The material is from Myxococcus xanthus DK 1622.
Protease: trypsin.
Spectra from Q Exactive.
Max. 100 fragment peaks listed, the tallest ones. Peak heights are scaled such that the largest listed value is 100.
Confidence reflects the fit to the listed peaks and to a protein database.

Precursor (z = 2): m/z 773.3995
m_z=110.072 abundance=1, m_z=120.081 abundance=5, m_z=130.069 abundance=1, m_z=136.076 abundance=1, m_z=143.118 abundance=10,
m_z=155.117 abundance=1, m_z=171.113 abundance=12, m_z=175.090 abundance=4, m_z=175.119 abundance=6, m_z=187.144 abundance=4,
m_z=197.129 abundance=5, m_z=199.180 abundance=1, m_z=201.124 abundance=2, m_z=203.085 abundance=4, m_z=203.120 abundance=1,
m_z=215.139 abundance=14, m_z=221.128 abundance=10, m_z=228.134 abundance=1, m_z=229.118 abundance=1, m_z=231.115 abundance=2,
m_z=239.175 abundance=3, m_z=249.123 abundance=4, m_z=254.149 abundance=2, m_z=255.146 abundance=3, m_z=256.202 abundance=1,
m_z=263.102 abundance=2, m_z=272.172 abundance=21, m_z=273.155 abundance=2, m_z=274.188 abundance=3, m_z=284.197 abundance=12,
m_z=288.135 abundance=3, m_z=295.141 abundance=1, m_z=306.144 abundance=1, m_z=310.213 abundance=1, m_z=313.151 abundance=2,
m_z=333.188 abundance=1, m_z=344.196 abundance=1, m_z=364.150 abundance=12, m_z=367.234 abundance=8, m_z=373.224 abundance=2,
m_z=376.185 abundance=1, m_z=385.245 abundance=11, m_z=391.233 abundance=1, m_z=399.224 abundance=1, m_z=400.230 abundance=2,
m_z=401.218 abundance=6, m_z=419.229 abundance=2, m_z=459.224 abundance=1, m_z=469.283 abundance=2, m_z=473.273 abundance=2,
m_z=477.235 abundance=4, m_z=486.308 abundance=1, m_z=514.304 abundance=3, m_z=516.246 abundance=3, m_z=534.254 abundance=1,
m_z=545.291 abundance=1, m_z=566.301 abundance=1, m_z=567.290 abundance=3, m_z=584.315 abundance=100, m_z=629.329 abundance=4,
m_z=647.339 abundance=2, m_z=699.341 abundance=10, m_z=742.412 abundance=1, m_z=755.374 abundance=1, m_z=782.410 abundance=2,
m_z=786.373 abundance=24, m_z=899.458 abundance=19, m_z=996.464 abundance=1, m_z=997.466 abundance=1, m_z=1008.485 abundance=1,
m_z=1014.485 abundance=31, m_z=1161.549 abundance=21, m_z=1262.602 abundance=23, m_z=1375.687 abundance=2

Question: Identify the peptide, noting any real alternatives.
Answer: GLITFDLSDPSQPR, probability 0.99

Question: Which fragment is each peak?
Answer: 120.081 (Imm-F), 143.118 (a2), 171.113 (b2), 175.119 (y1), 187.144 (int(IT-CO)), 197.129 (int(IT-H2O)), 201.124 (int(LS)), 215.139 (int(IT)), 221.128 (int(TF-CO)), 229.118 (int(DL)), 249.123 (int(TF)), 255.146 (y2-NH3), 256.202 (a3), 263.102 (int(FD)), 272.172 (y2), 284.197 (b3), 295.141 (int(PSQ-H2O)), 313.151 (int(PSQ)), 364.150 (int(TFD)), 367.234 (b4-H2O), 376.185 (int(FDL)), 385.245 (b4), 400.230 (y3), 477.235 (int(ITFD)), 514.304 (b5-H2O), 566.301 (y5-H2O), 567.290 (y5-NH3), 584.315 (y5), 629.329 (b6-H2O), 647.339 (b6), 699.341 (y6), 742.412 (b7-H2O), 786.373 (y7), 899.458 (y8), 997.466 (y9-NH3), 1014.485 (y9), 1161.549 (y10), 1262.602 (y11), 1375.687 (y12)

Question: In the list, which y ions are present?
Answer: y1, y2, y3, y5, y6, y7, y8, y9, y10, y11 and y12.